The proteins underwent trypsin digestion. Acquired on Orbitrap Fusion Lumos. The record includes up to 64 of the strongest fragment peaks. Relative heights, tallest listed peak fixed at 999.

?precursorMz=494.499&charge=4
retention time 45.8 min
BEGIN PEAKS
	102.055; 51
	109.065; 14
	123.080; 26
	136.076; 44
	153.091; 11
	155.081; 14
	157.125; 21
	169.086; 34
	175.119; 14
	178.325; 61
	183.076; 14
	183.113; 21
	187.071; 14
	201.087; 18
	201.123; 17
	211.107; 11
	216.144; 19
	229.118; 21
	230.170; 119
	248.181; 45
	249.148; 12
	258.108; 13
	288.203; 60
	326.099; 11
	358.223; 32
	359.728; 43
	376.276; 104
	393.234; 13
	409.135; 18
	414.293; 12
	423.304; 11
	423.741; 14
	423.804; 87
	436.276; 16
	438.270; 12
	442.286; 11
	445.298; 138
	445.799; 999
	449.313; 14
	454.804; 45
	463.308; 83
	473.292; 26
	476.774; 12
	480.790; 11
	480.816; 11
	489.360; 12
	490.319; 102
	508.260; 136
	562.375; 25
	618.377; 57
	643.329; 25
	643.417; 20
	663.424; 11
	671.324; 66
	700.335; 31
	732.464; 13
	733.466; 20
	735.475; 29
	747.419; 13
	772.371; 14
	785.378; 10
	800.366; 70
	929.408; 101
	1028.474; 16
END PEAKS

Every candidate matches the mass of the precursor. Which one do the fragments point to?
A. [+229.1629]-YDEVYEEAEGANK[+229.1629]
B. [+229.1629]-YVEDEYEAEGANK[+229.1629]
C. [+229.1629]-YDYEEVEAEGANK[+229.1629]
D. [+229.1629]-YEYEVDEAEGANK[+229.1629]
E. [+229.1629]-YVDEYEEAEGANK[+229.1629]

The answer is C. Counting the matched b and y ions gives 7 for A, 6 for B, 10 for C, 6 for D and 6 for E.

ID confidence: 99%
Ions assigned: 102.055: immonium E, 136.076: immonium Y, 230.170: tag ion, 258.108: internal-AEG, 376.276: y1, 393.234: b1, 473.292: y2-NH3, 490.319: y2, 508.260: b2, 618.377: y4, 643.329: a3, 671.324: b3, 747.419: y5, 772.371: a4, 800.366: b4, 929.408: b5, 1028.474: b6